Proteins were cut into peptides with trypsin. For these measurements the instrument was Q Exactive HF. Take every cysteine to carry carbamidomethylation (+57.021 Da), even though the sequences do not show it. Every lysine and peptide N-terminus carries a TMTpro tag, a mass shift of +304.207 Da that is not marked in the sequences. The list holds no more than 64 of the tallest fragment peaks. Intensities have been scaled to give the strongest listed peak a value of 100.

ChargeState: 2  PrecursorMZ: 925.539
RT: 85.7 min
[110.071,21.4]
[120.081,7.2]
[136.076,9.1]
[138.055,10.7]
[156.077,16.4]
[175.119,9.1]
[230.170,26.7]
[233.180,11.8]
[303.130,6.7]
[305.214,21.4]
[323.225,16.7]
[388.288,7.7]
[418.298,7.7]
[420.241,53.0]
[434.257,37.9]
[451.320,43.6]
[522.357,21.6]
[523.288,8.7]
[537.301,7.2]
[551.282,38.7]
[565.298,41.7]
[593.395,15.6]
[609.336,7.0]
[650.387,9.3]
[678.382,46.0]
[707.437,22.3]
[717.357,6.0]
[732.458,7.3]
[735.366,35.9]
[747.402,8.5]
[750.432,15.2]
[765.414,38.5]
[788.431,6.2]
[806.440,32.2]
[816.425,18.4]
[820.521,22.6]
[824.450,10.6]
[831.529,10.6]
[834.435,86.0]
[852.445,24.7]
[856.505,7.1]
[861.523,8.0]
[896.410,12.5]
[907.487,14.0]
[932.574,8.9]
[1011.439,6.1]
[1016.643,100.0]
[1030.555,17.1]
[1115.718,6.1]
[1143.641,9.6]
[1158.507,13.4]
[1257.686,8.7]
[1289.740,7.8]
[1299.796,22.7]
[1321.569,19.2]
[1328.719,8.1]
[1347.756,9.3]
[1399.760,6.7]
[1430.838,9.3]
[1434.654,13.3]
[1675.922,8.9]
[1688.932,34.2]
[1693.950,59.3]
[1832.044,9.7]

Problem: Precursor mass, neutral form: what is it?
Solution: The neutral mass is 1849.063 Da, from (m/z − 1.00728) × 2.

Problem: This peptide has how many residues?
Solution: Peptide length = 12 residues.

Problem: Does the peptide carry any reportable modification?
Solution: No.

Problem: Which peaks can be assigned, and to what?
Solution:
m/z 451.320: y1
m/z 522.357: y2
m/z 593.395: y3
m/z 707.437: y4
m/z 820.521: y5
m/z 1016.643: y7
m/z 1115.718: y8
m/z 1299.796: y10
m/z 1430.838: y11
m/z 420.241: b1
m/z 551.282: b2
m/z 735.366: b4
m/z 834.435: b5
m/z 1030.555: b7
m/z 1143.641: b8
m/z 1257.686: b9
m/z 1328.719: b10
m/z 1399.760: b11
m/z 717.357: b4-H2O
m/z 816.425: b5-H2O
m/z 523.288: a2
m/z 806.440: a5
m/z 305.214: tag ion

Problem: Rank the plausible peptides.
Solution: DMPSVPVLNAAK (confidence 0.99)

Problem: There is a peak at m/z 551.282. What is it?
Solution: m/z 551.282 = b2; the first 2 residues (DM), charge 1+.

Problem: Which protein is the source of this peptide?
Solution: Calmodulin-regulated spectrin-associated protein 2 (Camsap2, D4AEC2), residues 357 to 368.

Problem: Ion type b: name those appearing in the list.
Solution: b1, b2, b4, b5, b7, b8, b9, b10 and b11.